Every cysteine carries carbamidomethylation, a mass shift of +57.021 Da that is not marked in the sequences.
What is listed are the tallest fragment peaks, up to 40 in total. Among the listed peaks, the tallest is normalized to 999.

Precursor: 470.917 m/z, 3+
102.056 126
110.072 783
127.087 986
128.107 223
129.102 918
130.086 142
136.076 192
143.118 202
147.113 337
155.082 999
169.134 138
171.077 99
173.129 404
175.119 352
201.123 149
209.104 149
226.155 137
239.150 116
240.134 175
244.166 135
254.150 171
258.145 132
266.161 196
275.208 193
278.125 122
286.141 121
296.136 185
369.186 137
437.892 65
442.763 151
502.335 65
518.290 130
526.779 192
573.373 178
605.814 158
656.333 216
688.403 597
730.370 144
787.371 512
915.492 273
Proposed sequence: VTSAHKGPDETLR, almost certain, 99%
Elemental formula: C59H99N19O21 | Calculated monoisotopic mass: 1409.7263 Da | Matched intensity: 31% | Backbone bonds with an ion: 7 of 12 | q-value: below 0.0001 | Neutral mass: 1409.729 Da | Residues whose order the peaks leave open: S3-A4, K6-G7, P8-D9, E10-L12
Identified fragments: 102.056 Imm-E; 110.072 Imm-H; 173.129 a2; 175.119 y1; 201.123 b2; 278.125 SAH-H2O internal; 296.136 SAH internal; 437.892 y12^3; 518.290 y4; 526.779 y9^2; 605.814 y11^2; 656.333 y12^2; 730.370 y6; 915.492 y8

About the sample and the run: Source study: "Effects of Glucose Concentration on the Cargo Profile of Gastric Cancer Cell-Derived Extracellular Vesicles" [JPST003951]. Source organism: Mus musculus. Sample details: strain: GAN-KP gastric cancer cells; material: extracellular vesicles from conditioned medium. The proteins were cleaved with trypsin. Instrument used: Q Exactive.